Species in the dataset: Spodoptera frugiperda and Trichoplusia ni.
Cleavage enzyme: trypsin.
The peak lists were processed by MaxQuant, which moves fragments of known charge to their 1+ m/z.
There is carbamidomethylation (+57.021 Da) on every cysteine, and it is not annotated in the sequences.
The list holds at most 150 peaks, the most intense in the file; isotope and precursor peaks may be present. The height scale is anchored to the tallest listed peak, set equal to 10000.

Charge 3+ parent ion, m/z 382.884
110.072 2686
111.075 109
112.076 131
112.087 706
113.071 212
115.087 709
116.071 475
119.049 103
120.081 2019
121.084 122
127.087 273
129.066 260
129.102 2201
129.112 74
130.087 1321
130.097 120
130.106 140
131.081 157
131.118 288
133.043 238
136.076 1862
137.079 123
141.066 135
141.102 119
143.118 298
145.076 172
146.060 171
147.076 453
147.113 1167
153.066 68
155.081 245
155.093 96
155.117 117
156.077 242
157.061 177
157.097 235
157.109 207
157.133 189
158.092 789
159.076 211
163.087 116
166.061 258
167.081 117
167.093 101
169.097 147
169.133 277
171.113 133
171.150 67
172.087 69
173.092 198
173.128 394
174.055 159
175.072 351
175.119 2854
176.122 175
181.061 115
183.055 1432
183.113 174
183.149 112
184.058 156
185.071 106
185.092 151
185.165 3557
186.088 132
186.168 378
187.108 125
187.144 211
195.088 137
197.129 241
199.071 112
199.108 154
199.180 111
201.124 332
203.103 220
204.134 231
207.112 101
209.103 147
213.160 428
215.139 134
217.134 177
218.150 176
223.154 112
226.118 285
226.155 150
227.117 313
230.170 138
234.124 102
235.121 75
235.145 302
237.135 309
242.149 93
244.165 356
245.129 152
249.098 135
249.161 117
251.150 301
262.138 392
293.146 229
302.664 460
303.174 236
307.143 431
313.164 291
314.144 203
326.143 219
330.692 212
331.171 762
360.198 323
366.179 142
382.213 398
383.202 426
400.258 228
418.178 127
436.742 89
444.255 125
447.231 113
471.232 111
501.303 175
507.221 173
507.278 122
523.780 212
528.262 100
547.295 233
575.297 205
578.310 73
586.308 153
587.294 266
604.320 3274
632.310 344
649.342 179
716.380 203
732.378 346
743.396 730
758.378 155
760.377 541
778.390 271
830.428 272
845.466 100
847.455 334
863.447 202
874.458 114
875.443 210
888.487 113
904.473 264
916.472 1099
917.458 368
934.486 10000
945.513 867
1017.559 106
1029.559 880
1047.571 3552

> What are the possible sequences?
VISSRPFGQR
P(correct): 99%

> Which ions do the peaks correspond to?
112.087: immonium R-NH3; 120.081: immonium F; 121.084: immonium F iso1; 147.076: int(SS-CO); 157.061: int(SS-H2O); 157.109: y1-H2O; 158.092: y1-NH3; 172.087: y3-NH3^2; 173.128: int(IS-CO); 175.072: int(SS); 175.119: y1; 176.122: y1 iso1; 183.113: int(IS-H2O); 185.165: a2; 186.088: int(GQ); 186.168: a2 iso1; 201.124: int(IS); 213.160: b2; 217.134: int(PF-CO); 245.129: int(PF); 302.664: y5^2; 313.164: int(SSR-H2O); 331.171: int(SSR); 360.198: y3; 444.255: int(ISSR); 587.294: y5-NH3; 604.320: y5; 743.396: y6-NH3; 830.428: y7-NH3; 847.455: y7; 916.472: y8-H2O; 917.458: y8-NH3; 934.486: y8; 1029.559: y9-H2O; 1047.571: y9

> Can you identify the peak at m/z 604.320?
At m/z 604.320: y5, corresponding to the last 5 residues (PFGQR), charge 1+.

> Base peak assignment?
Assignment for m/z 934.486: y8, i.e. the last 8 residues (SSRPFGQR), charge 1+.

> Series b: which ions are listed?
b2.

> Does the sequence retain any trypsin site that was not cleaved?
None present.